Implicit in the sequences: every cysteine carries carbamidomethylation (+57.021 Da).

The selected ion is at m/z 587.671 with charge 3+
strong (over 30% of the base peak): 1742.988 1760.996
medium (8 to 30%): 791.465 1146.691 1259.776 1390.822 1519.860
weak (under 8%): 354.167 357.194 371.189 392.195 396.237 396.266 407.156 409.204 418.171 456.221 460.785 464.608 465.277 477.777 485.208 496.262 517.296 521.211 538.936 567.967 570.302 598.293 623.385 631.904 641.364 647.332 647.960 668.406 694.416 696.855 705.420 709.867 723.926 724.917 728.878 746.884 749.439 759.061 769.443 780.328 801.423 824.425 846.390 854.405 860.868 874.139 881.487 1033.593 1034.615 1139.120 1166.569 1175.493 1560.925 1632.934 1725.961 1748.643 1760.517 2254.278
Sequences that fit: {"QLEMILNKPGLK(hib)YK": "85%", "QLEMILNKPGLKYK(hib)": "5%"}
The peaks do not settle the modification site.
Explained intensity: 44%
Observed mass: 1759.991 Da
Order not fixed by the main ion series: N7-K8, G10-K14
Peak assignments (first sequence): parent (1760.996), y_9 (1146.691), y_12 (1519.860), y_10 (1259.776), y_11 (1390.822), y_6 (791.465), b_3-NH3 (354.167), b_5-NH3 (598.293), b_3 (371.189), y_13 (1632.934), y_8^2 (517.296), b_4-NH3 (485.208), y_6^2 (396.237), b_7-H2O (824.425), y_8 (1033.593), y_5 (694.416)

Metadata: The material is from Mus musculus. Sample conditions: material: kidney. Digestion was done with trypsin. Run on timsTOF Pro. Charge deconvolution was applied to those fragments whose charge was readable.